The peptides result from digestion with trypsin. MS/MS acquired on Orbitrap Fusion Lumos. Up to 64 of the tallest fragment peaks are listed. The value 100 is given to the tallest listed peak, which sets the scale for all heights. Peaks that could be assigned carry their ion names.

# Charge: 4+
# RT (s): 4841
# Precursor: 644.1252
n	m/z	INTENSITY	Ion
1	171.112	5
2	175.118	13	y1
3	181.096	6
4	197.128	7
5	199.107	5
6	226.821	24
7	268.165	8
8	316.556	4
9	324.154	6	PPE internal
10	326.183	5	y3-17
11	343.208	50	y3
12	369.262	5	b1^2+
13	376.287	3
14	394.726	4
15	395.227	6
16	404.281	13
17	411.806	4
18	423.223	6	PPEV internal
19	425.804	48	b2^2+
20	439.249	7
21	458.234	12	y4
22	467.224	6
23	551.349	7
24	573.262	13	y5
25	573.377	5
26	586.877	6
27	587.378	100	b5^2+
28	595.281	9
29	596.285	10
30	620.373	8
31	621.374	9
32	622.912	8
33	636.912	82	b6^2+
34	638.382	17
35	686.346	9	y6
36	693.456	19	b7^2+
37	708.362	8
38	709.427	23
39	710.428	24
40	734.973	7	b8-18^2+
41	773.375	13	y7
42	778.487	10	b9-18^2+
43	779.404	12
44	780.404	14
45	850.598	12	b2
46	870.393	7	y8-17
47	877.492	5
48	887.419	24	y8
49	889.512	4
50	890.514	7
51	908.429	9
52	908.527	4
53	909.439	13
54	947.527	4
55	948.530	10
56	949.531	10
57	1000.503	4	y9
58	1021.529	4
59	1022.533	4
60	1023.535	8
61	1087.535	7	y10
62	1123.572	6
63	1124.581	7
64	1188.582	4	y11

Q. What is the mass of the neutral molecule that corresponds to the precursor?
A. By the relation M = (m/z − 1.00728) × 4, M is 2572.472 Da.

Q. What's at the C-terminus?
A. Arginine, R.

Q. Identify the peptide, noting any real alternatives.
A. [TMTpro]-K[TMTpro]IPPEVLTSLNSIDDPAR (almost certain, 99%)
Apparently also in the isolation window: [TMTpro]-VFSAPTLEAIQYER, charge 3, m/z 643.35; its peaks: 467.224 y3 | 551.349 b2 | 595.281 y4 | 638.382 b3 | 708.362 y5 | 779.404 y6 | 1021.529 y8